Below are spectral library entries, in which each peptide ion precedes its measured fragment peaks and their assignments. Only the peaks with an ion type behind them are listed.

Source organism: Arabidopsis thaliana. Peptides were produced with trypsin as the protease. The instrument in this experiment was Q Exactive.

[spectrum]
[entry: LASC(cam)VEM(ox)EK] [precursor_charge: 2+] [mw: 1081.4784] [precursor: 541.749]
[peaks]
129.103 -> I=100 y(1)-H2O
130.086 -> I=37 y(1)-NH3
133.044 -> I=9 imm. C(cam)
147.114 -> I=58 y(1)
157.135 -> I=82 a(2)
185.130 -> I=46 b(2)
244.166 -> I=10 a(3)
423.190 -> I=11 y(3)
552.230 -> I=26 y(4)
587.298 -> I=14 y(5)-CH4SO
651.298 -> I=35 y(5)
898.369 -> I=44 y(7)
905.399 -> I=12 y(8)-CH4SO
969.387 -> I=9 y(8)
Confidence: near certain, 99%